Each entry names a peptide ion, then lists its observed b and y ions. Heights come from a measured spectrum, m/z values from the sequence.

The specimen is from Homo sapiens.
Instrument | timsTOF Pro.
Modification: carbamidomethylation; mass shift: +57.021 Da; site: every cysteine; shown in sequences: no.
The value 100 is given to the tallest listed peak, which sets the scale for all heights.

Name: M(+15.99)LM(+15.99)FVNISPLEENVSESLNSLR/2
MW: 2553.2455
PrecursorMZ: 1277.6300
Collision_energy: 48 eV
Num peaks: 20
261.127 22 b2
288.203 17 y2
375.235 56 y3
408.162 62 b3
489.278 54 y4
555.231 60 b4
602.362 48 y5
654.299 85 b5
689.394 49 y6
768.342 38 b6
818.437 22 y7
881.426 62 b7
905.469 100 y8
968.458 10 b8
1004.537 17 y9
1247.623 9 y11
1307.637 32 b11
1376.665 43 y12
1586.802 8 y14
1673.834 17 y15

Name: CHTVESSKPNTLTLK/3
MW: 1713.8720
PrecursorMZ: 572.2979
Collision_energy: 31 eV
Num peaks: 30
260.197 25 y2
288.192 20 y5²⁺
298.097 71 b2
361.245 12 y3
393.740 50 y7²⁺
399.145 24 b3
457.787 24 y8²⁺
465.211 24 b8²⁺
474.329 15 y4
498.213 18 b4
513.737 25 b9²⁺
544.819 4 y10²⁺
570.759 24 b10²⁺
575.376 15 y5
609.340 11 y11²⁺
621.283 35 b11²⁺
627.255 26 b5
658.875 24 y12²⁺
677.825 16 b12²⁺
689.419 15 y6
709.398 12 y13²⁺
714.288 16 b6
728.348 21 b13²⁺
777.928 21 y14²⁺
786.472 100 y7
801.320 15 b7
914.567 9 y8
929.415 7 b8
1217.674 3 y11
1354.642 4 b12

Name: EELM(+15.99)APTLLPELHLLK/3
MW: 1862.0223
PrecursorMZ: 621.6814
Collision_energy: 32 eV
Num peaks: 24
259.092 24 b2
372.177 21 b3
373.281 22 y3
425.263 70 y7²⁺
481.805 28 y8²⁺
510.340 37 y4
519.212 48 b4
588.871 27 y10²⁺
590.249 53 b5
623.424 35 y5
637.398 28 y11²⁺
672.916 24 y12²⁺
687.302 13 b6
745.882 21 b13²⁺
752.466 11 y6
788.349 24 b7
802.424 8 b14²⁺
802.976 31 y14²⁺
849.519 100 y7
901.434 24 b8
962.603 32 y8
1075.687 11 y9
1176.735 5 y10
1273.788 22 y11

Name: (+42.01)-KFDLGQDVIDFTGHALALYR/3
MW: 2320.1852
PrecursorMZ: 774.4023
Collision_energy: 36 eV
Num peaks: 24
318.181 25 b2
422.245 19 y7²⁺
433.208 49 b3
451.266 52 y3
522.303 37 y4
529.779 59 b9²⁺
546.292 8 b4
635.388 45 y5
660.827 81 b11²⁺
706.425 100 y6
731.372 8 b6
795.917 42 y14²⁺
808.391 41 b14²⁺
843.484 51 y7
846.399 47 b7
888.457 67 y16²⁺
900.505 47 y8
944.999 32 y17²⁺
945.468 8 b8
1001.553 40 y9
1076.047 66 y19²⁺
1148.621 55 y10
1173.579 41 b10
1263.648 8 y11

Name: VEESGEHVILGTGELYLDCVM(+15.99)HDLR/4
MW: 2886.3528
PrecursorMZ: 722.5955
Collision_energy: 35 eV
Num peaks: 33
229.118 28 b2
288.203 35 y2
358.161 36 b3
384.662 34 b7²⁺
403.230 31 y3
434.196 48 b8²⁺
473.715 41 y7²⁺
531.229 100 y8²⁺
540.289 36 y4
547.280 25 b10²⁺
587.771 52 y9²⁺
631.257 6 b6
669.302 38 y10²⁺
687.324 48 y5
725.844 54 y11²⁺
768.316 24 b7
775.888 38 b15²⁺
786.393 19 y6
818.877 38 y13²⁺
867.384 38 b8
869.400 38 y14²⁺
897.911 14 y15²⁺
946.423 41 y7
954.453 16 y16²⁺
980.468 26 b9
1010.995 30 y17²⁺
1060.529 43 y18²⁺
1061.450 64 y8
1150.574 8 b11
1174.534 15 y9
1174.543 6 b21²⁺
1243.072 35 b22²⁺
1337.598 27 y10

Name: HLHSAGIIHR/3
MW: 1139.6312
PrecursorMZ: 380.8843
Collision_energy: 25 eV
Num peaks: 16
238.124 15 b4²⁺
251.150 18 b2
302.154 24 b6²⁺
312.178 48 y2
377.222 25 y7²⁺
388.209 25 b3
425.262 100 y3
445.751 20 y8²⁺
475.241 6 b4
538.346 25 y4
546.278 16 b5
595.367 49 y5
603.300 16 b6
666.405 13 y6
716.384 15 b7
753.437 50 y7

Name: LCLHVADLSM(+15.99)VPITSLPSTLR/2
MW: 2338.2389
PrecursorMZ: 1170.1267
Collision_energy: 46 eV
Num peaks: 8
524.265 23 b4
573.336 67 y5
623.333 100 b5
694.370 46 b6
809.397 79 b7
922.482 95 b8
987.583 53 y9
1084.636 42 y10

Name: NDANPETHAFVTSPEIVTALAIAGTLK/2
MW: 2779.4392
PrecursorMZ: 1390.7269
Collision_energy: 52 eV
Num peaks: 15
301.114 31 b3
415.157 38 b4
418.266 100 y4
489.303 49 y5
641.253 64 b6
673.424 60 y7
786.508 24 y8
879.359 63 b8
950.396 27 b9
958.593 54 y10
1097.465 28 b10
1196.533 53 b11
1297.581 42 b12
1384.613 41 b13
1396.841 35 y14

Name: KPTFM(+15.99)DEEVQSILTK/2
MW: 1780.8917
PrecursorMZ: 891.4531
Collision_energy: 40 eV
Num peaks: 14
248.160 49 y2
327.203 77 b3
361.245 60 y3
474.271 24 b4
474.329 67 y4
561.361 100 y5
736.333 25 b6
865.376 48 b7
994.419 40 b8
1046.573 61 y9
1093.487 30 b9
1308.578 46 b11
1455.704 23 y12
1534.746 14 b13

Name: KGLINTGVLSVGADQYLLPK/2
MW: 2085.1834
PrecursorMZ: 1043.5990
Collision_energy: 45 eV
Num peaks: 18
244.166 100 y2
357.250 31 y3
412.292 41 b4
470.334 22 y4
526.335 41 b5
627.382 41 b6
761.456 58 y6
783.472 37 b8
876.483 20 y7
896.556 38 b9
983.588 9 b10
1004.541 9 y9
1082.657 20 b11
1103.609 24 y10
1139.678 17 b12
1190.642 38 y11
1210.715 22 b13
1303.726 27 y12

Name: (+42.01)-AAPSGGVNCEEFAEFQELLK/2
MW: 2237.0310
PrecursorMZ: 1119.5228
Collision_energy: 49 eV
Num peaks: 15
260.197 66 y2
373.281 81 y3
426.198 84 b5
483.220 34 b6
502.324 88 y4
582.288 100 b7
630.382 35 y5
696.331 35 b8
777.451 96 y6
856.362 16 b9
906.493 72 y7
977.530 21 y8
1124.599 85 y9
1253.641 47 y10
1656.757 35 y13

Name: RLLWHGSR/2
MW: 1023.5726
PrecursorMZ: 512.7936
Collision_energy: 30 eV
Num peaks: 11
262.151 78 y2
319.172 58 y3
383.277 70 b3
456.231 100 y4
569.356 86 b4
642.311 63 y5
706.415 71 b5
755.395 68 y6
763.436 30 b6
850.468 40 b7
868.479 56 y7